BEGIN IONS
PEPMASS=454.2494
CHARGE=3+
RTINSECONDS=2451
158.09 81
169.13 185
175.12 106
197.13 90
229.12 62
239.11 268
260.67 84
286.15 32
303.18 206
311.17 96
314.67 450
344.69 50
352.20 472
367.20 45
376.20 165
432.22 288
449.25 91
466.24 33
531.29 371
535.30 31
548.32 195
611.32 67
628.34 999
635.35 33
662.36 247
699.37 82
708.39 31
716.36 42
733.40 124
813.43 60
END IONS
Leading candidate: THLPVNAPVEQR - high
Formula: C59H97N19O18
Precursor mass error: +0.3 ppm
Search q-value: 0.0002
Protein match: Uncharacterized protein (RvY_16530-1, A0A1D1W563)
Order not shown by the fragments: T1-H2
Fragment ions:
158.09	y1-NH3
169.13	internal PV-CO
175.12	y1
197.13	internal PV
229.12	internal VE
239.11	b2
286.15	y2-NH3
303.18	y2
311.17	internal PVN
314.67	y5²⁺
352.20	b3
367.20	b7²⁺
432.22	y3
449.25	b4
531.29	y4
548.32	b5
611.32	y5-NH3
628.34	y5
662.36	b6
699.37	y6
733.40	b7

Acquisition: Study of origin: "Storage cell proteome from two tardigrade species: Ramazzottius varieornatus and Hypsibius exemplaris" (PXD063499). Species in the dataset: Ramazzottius varieornatus and Hypsibius exemplaris. Enzyme used for proteolysis: trypsin. Spectra from Orbitrap Exploris 480, fragmentation method HCD.